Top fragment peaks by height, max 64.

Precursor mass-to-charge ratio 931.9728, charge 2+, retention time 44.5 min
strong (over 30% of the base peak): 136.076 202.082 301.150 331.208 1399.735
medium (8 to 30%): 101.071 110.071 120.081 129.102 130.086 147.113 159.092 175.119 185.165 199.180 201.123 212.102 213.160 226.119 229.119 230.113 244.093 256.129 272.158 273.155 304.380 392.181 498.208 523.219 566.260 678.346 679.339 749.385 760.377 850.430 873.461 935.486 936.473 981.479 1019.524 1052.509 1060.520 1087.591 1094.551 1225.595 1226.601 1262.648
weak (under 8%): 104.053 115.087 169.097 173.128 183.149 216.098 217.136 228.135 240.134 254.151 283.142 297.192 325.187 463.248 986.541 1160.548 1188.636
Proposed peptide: AGTLSGNPLAMTAGIETMK
Confidence: 0.90
Mods: none; Theoretical neutral mass: 1861.9278 Da; Explained intensity: 21%; Bonds covered: 8 of 18; Measured neutral mass: 1861.931 Da; Cleavage: one end was not made by the enzyme; Order not fixed by the main ion series: A1-T3, L4-N7, P8-L9, G14-M18
Fragment matches: y1 at 147.113, y6 at 678.346, y7 at 749.385, y8 at 850.430, y9 at 981.479, y10 at 1052.509, y12 at 1262.648, b3 at 230.113, y1-H2O at 129.102, y1-NH3 at 130.086, b3-H2O at 212.102, b4-H2O at 325.187, b14-NH3 at 1225.595, a2 at 101.071, immonium M at 104.053, b14-NH3 13C at 1226.601

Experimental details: The material is from Prorocentrum donghaiense. Sample conditions: material: cells (field phytoplankton); setting: coastal sea, dinoflagellate bloom area; extract: tryptic peptides, high-pH reversed-phase fraction. The enzyme used for digestion was trypsin. Instrument used: Q Exactive HF. Fragmentation used: HCD.